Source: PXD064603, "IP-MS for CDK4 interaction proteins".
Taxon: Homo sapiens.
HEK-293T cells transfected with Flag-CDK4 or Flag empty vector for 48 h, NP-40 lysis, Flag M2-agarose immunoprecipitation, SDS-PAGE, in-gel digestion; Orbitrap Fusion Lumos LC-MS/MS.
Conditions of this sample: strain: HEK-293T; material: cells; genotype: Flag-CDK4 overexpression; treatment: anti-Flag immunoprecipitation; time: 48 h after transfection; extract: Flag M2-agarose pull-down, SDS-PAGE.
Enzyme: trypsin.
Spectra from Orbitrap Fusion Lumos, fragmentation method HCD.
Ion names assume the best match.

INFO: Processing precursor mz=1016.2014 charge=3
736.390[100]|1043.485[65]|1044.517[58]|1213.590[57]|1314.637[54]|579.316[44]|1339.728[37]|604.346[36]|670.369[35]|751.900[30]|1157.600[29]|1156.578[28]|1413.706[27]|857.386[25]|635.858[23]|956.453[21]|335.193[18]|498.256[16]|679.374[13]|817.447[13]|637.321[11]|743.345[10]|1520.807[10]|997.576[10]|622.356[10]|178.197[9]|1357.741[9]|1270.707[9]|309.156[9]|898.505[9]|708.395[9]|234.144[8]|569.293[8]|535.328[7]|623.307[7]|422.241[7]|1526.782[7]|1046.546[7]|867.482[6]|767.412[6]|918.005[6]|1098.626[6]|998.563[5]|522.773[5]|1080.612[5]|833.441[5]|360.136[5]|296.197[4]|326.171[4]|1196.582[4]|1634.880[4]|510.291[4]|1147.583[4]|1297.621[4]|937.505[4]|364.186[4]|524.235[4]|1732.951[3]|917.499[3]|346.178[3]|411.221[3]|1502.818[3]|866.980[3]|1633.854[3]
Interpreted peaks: 234.14: y2+, 335.19: y3+, 498.26: y4+, 569.29: y5+, 743.35: y6+, 857.39: y7+, 956.45: y8+, 1043.49: y9+, 1156.58: y10+, 1213.59: y11+, 1314.64: y12+, 1413.71: y13+, 1526.78: y14+, 326.17: b3+, 623.31: b6+, 736.39: b7+, 833.44: b8+, 1270.71: b12+, 1357.74: b13+, 1520.81: b14+, 1732.95: b16+, 1297.62: y12-NH3+, 1147.58: y21-NH3++, 1339.73: b13-H2O+, 708.40: a7+, 309.16: PPN internal, 346.18: LSY-H2O internal, 360.14: NC[Propionamide]A internal, 364.19: LSY internal, 411.22: PEAI internal, 422.24: IPPN internal, 524.24: PEPEA internal, 535.33: PPNIL internal, 622.36: PPNILS internal, 637.32: PEPEAI internal
Putative peptide: VPEPEAIPPNILSYLVTGISVNC[Propionamide]AYTSK
P(correct): 85%
PTMs: propionamide on C23; Error: +3.0 ppm; Cleavages seen: 19 of 27; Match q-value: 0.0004; Organism: Homo sapiens